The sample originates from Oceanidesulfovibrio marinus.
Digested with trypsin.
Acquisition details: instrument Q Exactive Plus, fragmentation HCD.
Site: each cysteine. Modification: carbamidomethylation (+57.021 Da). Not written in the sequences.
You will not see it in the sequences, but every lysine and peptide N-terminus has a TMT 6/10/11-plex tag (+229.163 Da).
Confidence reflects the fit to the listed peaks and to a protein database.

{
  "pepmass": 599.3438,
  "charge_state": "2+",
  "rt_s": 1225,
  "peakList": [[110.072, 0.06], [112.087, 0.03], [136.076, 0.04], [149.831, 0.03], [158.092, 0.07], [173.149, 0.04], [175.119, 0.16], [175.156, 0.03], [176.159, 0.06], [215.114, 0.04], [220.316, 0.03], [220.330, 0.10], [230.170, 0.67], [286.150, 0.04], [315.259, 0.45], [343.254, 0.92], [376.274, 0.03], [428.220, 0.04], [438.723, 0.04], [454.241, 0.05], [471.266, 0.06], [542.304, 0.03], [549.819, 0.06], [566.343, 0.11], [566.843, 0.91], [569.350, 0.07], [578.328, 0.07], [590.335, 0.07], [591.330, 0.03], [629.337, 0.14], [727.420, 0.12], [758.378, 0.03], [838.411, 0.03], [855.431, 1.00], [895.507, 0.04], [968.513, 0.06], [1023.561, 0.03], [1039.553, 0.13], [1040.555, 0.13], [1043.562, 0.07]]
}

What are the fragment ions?
855.43 (y(9)), 343.25 (b(1)), 230.17 (whole tag), 315.26 (a(1)), 175.12 (y(1)), 629.34 (y(7)), 727.42 (b(5)), 590.34 (p-H2O²⁺), 569.35 (b(3)), 158.09 (y(1)-NH3), 471.27 (y(5)), 454.24 (y(5)-NH3), 895.51 (b(7)), 286.15 (y(3)-NH3), 428.22 (y(9)²⁺), 215.11 (y(2)-NH3), 1023.56 (b(9)), 542.30 (y(6)), 838.41 (y(9)-NH3), 112.09 (immonium R-NH3), 758.38 (y(8))

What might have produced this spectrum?
LPESAPAAGR (0.99)

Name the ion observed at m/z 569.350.
m/z 569.350, ion b(3), the first 3 residues (LPE), charge 1+.

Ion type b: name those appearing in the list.
b1, b3, b5, b7 and b9.

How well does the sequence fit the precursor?
The deviation from the calculated m/z of 599.3431 is +1.2 ppm.

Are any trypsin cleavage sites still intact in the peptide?
None.